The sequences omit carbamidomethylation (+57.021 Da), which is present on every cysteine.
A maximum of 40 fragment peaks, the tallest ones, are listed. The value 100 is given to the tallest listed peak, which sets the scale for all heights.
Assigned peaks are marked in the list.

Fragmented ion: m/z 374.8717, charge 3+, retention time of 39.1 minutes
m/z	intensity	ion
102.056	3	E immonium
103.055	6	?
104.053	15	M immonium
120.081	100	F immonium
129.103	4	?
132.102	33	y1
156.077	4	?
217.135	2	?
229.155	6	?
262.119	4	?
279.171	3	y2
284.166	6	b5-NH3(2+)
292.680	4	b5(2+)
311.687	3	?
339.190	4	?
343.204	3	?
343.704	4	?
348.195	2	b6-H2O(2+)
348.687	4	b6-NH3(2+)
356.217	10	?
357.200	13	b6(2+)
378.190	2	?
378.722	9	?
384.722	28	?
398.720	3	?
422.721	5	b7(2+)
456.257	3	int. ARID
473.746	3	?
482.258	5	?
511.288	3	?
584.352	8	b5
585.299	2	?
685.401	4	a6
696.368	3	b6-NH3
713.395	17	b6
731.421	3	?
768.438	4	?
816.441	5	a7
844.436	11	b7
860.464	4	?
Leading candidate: KARIDEMFL, 0.99
PTMs: none
Calculated monoisotopic mass: 1121.5903 Da
Precursor mass error: +2.6 ppm
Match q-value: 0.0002
Species: Macrostomum lignano
Neutral mass: 1121.593 Da

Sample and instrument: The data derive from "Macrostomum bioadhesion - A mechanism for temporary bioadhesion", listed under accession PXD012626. Sample origin: Macrostomum lignano. Sample details: strain: DV1; material: tail tissue; extract: deglycosylated. The protease used was Lys-N. The instrument in this experiment was Q Exactive; ions were fragmented by HCD.